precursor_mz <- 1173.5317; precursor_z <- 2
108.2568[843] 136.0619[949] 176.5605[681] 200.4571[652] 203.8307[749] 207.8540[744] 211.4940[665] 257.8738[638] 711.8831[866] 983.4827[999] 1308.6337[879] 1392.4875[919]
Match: none found

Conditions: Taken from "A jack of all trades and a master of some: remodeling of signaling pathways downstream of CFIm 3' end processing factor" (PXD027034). Sampled organism(s): Homo sapiens. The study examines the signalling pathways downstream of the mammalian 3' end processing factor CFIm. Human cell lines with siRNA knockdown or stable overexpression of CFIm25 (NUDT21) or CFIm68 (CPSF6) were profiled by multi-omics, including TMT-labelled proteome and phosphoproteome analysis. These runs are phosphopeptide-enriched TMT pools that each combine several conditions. Conditions of this sample: material: cultured cells (cell line). Analysis was carried out on Q Exactive HF.